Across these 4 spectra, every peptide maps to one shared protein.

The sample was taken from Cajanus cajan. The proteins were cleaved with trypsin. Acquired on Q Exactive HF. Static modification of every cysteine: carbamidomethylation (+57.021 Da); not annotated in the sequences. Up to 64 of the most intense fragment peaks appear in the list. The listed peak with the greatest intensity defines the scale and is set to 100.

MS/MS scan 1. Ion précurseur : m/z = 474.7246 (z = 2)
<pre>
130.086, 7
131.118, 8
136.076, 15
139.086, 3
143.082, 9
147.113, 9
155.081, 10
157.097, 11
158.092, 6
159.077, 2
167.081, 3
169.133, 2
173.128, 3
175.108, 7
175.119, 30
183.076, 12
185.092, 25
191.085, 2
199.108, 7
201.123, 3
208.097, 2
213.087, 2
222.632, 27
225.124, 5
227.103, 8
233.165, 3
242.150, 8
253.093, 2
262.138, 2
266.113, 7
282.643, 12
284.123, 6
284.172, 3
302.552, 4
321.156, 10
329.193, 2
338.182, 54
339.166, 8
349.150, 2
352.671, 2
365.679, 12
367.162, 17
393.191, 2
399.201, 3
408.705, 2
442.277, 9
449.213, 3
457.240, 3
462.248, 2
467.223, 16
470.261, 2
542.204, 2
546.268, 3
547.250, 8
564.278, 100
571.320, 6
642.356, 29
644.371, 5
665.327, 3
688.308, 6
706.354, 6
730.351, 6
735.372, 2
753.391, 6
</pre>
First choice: [Gln->pyro-Glu]-QATTPEYR (firm)
Peak identities: 136.076 = immonium Y, 155.081 = a2, 158.092 = y1-17, 175.119 = y1, 183.076 = b2, 199.108 = internal TP, 227.103 = internal PE, 266.113 = b3-18, 282.643 = y4^2, 284.123 = b3, 321.156 = y2-17, 338.182 = y2, 367.162 = b4-18, 449.213 = y3-18, 467.223 = y3, 546.268 = y4-18, 547.250 = y4-17, 564.278 = y4, 665.327 = y5

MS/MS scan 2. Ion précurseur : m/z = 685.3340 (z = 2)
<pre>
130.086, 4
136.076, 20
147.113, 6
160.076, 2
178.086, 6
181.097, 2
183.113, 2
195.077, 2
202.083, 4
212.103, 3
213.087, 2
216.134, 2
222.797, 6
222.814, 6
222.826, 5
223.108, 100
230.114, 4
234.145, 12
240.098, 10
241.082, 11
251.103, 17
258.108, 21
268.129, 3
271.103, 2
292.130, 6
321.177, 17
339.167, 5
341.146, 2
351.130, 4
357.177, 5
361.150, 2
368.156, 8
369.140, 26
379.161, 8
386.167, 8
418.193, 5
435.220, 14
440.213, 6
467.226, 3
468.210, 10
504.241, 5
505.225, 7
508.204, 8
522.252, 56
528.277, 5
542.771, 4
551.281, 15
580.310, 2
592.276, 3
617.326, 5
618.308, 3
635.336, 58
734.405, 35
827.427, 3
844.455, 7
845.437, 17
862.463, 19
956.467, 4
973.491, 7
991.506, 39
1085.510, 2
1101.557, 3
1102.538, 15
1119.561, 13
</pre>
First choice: SYQEQVLSNSSK (firm)
Peak identities: 130.086 = y1-17, 136.076 = immonium Y, 147.113 = y1, 202.083 = internal SN, 216.134 = y2-18, 223.108 = a2, 230.114 = internal QE-28, 234.145 = y2, 240.098 = internal QE-18, 251.103 = b2, 258.108 = internal QE, 292.130 = internal YQ, 321.177 = y3, 339.167 = internal EQV-18, 357.177 = internal EQV, 361.150 = b3-18, 368.156 = internal QEQ-18, 379.161 = b3, 386.167 = internal QEQ, 418.193 = y4-17, 435.220 = y4, 504.241 = y5-18, 505.225 = y5-17, 508.204 = b4, 522.252 = y5, 551.281 = y10-18^2, 617.326 = y6-18, 618.308 = y6-17, 635.336 = y6, 734.405 = y7, 844.455 = y8-18, 845.437 = y8-17, 862.463 = y8, 973.491 = y9-18, 991.506 = y9, 1101.557 = y10-18, 1102.538 = y10-17, 1119.561 = y10

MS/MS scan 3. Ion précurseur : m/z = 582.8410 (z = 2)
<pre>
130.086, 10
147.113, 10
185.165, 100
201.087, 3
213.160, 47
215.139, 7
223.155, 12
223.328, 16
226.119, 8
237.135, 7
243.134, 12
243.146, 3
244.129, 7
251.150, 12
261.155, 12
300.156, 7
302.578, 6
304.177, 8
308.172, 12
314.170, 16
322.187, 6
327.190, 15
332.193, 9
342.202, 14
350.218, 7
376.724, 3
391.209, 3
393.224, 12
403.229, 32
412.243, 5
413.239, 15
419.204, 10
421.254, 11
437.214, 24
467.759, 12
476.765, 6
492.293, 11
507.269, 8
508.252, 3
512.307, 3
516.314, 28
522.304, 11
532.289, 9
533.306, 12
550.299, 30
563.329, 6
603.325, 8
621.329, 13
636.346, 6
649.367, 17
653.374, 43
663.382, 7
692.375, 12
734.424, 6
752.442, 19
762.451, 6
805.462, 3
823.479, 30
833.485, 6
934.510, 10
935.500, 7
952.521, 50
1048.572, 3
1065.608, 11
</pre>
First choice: VLEAVHIAANK (firm)
Peak identities: 130.086 = y1-17, 147.113 = y1, 185.165 = a2, 201.087 = internal EA, 213.160 = b2, 215.139 = internal LE-28, 223.155 = internal HI-28, 237.135 = internal VH, 243.134 = internal LE, 243.146 = y2-18, 244.129 = y2-17, 251.150 = internal HI, 261.155 = y2, 300.156 = internal EAV, 308.172 = internal AVH, 314.170 = internal LEA, 322.187 = internal HIA, 327.190 = y6^2, 332.193 = y3, 342.202 = b3, 350.218 = internal VHI, 376.724 = y7^2, 393.224 = internal HIAA, 403.229 = y4, 412.243 = y8^2, 413.239 = b4, 421.254 = internal AVHI, 437.214 = internal EAVH, 467.759 = y9-18^2, 476.765 = y9^2, 512.307 = b5, 516.314 = y5, 533.306 = y10^2, 636.346 = y6-17, 649.367 = b6, 653.374 = y6, 752.442 = y7, 762.451 = b7, 823.479 = y8, 833.485 = b8, 934.510 = y9-18, 935.500 = y9-17, 952.521 = y9, 1048.572 = y10-17, 1065.608 = y10

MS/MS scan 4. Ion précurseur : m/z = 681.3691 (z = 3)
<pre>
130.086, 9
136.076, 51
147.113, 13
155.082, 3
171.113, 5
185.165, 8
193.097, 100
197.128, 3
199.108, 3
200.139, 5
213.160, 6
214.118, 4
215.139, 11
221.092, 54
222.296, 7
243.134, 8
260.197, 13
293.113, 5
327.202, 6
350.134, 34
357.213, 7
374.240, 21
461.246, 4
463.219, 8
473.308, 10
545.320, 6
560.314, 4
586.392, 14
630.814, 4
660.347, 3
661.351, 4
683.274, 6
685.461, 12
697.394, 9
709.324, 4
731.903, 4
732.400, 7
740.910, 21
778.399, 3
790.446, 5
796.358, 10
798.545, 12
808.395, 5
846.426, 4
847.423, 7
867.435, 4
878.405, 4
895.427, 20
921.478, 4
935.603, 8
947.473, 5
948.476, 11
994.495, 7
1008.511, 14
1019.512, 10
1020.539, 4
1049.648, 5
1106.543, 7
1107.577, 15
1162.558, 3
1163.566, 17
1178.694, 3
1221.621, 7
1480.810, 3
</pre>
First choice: GYELVSGGTENHLVLVNLK (firm)
Peak identities: 130.086 = y1-17, 136.076 = immonium Y, 147.113 = y1, 185.165 = internal LV-28, 193.097 = a2, 213.160 = internal LV, 214.118 = internal VN, 215.139 = internal EL-28, 221.092 = b2, 243.134 = internal EL, 260.197 = y2, 293.113 = internal YE, 327.202 = internal LVN, 350.134 = b3, 357.213 = y3-17, 374.240 = y3, 463.219 = b4, 473.308 = y4, 586.392 = y5, 685.461 = y6, 697.394 = y13^2, 731.903 = y14-18^2, 732.400 = y14-17^2, 740.910 = y14^2, 790.446 = y15^2, 798.545 = y7, 935.603 = y8, 1049.648 = y9, 1178.694 = y10, 1480.810 = y14
Probably co-isolated: TPGSATWDLAWR/2 at m/z 680.84, with 199.108 = b2, 545.320 = y4, 660.347 = y5, 846.426 = y6, 947.473 = y7, 1162.558 = y10

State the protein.
Serine hydroxymethyltransferase (KK1_036495, A0A151RHY4).

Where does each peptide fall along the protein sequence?
QATTPEYR (347-354), SYQEQVLSNSSK (355-366), GYELVSGGTENHLVLVNLK (375-393), VLEAVHIAANK (405-415).

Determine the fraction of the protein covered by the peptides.
50/518 residues (10%).